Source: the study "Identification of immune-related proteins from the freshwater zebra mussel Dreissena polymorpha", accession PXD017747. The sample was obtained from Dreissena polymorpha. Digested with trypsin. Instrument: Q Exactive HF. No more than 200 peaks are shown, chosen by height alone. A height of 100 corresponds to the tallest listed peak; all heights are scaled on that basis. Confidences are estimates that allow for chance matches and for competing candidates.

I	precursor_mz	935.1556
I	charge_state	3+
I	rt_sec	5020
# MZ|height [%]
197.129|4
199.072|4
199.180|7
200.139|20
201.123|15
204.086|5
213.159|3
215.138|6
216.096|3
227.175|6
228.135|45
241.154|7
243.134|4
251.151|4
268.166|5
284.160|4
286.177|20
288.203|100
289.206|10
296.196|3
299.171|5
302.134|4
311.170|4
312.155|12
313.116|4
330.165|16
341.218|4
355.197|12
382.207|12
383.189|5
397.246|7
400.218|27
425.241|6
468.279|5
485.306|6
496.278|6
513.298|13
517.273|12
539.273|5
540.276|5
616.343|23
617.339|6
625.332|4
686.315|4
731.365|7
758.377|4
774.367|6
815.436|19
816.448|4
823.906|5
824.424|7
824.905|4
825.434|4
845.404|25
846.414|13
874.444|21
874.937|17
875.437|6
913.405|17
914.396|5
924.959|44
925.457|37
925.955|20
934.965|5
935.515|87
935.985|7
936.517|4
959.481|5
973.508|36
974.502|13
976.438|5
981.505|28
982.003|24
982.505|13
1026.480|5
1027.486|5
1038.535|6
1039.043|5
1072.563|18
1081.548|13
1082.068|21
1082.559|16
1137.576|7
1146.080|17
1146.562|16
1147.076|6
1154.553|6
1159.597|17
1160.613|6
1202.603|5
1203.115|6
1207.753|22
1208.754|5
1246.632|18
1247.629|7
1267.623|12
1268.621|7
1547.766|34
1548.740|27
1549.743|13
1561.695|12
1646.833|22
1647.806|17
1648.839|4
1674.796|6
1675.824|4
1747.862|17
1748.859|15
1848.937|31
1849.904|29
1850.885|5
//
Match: TALNIESLITTVN[Ammonia-loss]GFSSVKNDVNDIR (prob. 70%)
Peak labels:
m/z 197.129: internal IT-H2O
m/z 199.180: internal LI-CO
m/z 200.139: internal LN-CO
m/z 201.123: internal SL
m/z 215.138: internal IT
m/z 227.175: internal LI
m/z 228.135: internal LN
m/z 243.134: internal IE
m/z 268.166: b3-H2O
m/z 286.177: b3
m/z 288.203: y2
m/z 289.206: y2 iso1
m/z 299.171: internal ALN
m/z 312.155: internal IES-H2O
m/z 330.165: internal IES
m/z 341.218: internal LNI
m/z 382.207: b4-H2O
m/z 383.189: b4-NH3
m/z 400.218: b4
m/z 485.306: a5
m/z 496.278: b5-NH3
m/z 513.298: b5
m/z 517.273: y4
m/z 616.343: y5
m/z 625.332: b6-NH3
m/z 731.365: y6
m/z 774.367: y14++
m/z 823.906: y15++
m/z 845.404: y7
m/z 846.414: y7 iso1
m/z 874.444: y16++
m/z 924.959: y17++
m/z 925.457: y17++ iso1
m/z 925.955: y17++ iso2
m/z 973.508: y8
m/z 981.505: y18++
m/z 982.003: y18++ iso1
m/z 982.505: y18++ iso2
m/z 1072.563: y9
m/z 1081.548: y20++
m/z 1137.576: y21-NH3++
m/z 1146.080: y21++
m/z 1159.597: y10
m/z 1202.603: y22++
m/z 1203.115: y22++ iso1
m/z 1246.632: y11
m/z 1247.629: y11 iso1
m/z 1547.766: y14
m/z 1646.833: y15
m/z 1747.862: y16
m/z 1748.859: y16 iso1
m/z 1848.937: y17